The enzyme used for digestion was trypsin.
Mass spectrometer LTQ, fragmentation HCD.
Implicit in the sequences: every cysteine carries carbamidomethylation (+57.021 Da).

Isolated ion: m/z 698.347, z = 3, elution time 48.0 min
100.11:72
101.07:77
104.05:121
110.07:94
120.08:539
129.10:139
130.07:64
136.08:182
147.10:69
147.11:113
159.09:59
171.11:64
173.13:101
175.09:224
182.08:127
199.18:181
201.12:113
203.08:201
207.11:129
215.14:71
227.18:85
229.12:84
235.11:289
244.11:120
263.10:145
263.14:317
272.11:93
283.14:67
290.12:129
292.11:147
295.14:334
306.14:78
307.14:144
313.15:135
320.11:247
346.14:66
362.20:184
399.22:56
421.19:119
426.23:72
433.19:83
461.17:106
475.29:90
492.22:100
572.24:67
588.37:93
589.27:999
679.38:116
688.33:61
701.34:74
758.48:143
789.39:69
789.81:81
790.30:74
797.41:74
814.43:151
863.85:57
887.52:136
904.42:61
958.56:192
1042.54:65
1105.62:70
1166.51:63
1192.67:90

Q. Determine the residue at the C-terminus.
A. K = lysine.

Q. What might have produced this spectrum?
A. LGVETSNIIDFDTVPANCK (very high, 99%)

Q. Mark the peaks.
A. F immonium at 120.08, y_1-H2O at 129.10, y_1 at 147.11, b_2 at 171.11, int(PAN) at 283.14, y_2-NH3 at 290.12, y_5(2+) at 295.14, y_2 at 307.14, b_4 at 399.22, y_3 at 421.19, y_4 at 492.22, y_5-NH3 at 572.24, y_5 at 589.27, b_7 at 701.34, y_7 at 789.39, b_8-NH3 at 797.41, b_8 at 814.43, y_8 at 904.42, b_10 at 1042.54, y_10 at 1166.51

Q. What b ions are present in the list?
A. b2, b4, b7, b8 and b10.

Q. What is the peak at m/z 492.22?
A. For m/z 492.22, the assignment is y_4: the last 4 residues (ANCK), charge 1+.

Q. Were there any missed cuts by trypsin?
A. It has none.

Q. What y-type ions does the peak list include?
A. y1, y2, y3, y4, y5, y7, y8 and y10.